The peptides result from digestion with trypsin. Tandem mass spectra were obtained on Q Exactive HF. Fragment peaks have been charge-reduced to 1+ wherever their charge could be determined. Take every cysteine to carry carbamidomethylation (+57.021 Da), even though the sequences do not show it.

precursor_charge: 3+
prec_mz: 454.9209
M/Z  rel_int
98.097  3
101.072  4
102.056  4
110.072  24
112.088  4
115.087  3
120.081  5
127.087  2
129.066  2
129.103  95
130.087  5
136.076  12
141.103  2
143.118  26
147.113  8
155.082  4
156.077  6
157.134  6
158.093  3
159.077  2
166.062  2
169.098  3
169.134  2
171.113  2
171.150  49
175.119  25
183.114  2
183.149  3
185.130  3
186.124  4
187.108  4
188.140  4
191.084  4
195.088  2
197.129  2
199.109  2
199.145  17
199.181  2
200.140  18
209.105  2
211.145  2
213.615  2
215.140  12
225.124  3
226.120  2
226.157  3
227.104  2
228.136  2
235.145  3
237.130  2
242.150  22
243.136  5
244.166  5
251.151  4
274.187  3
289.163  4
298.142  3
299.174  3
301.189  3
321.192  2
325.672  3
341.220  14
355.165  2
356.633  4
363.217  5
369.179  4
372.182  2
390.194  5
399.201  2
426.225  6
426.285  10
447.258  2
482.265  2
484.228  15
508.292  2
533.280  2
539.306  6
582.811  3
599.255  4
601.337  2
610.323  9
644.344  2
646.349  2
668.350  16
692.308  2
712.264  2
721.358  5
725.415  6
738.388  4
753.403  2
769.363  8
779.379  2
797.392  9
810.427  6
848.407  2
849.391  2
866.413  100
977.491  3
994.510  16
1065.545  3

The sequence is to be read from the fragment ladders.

From precursor m/z 454.9209 and charge 3+, the neutral mass comes to 1361.741 Da.

y series read C-terminus first; origin at water plus a proton (19.018):
y1 175.119: +156.101 = R
y(n) 484.228: +309.109 = an unread stretch
y(n) 599.255: +115.027 = D
y(n) 769.363: +170.108 = a gap that fits A + V, or G + L/I (order open)
y(n) 866.413: +97.050 = P
y(n) 994.510: +128.097 = K
y(n) 1065.545: +71.035 = A
From the last y ion to the whole peptide (MH+): 297.20 = an unread stretch

So far the sequence reads (297.20 Da)AKP(170.108 Da)D(309.109 Da)R, with masses in place of the unread parts.

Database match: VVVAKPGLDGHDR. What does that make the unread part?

297.20 = VVV (calculated 297.205)
170.108 = GL (calculated 170.106)
309.109 = GHD (calculated 309.107)
The whole peptide comes to 1361.742 Da, against 1361.741 measured.

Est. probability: 0.99
Fragment annotation:
110.07  imm H
112.09  imm R-17
158.09  y1-17
171.15  a2
175.12  y1
199.15  b2
484.23  y4
533.28  y10(2+)
582.81  y11(2+)
599.26  y5
769.36  y7
848.41  y8-18
849.39  y8-17
866.41  y8
977.49  y9-17
994.51  y9
1065.55  y10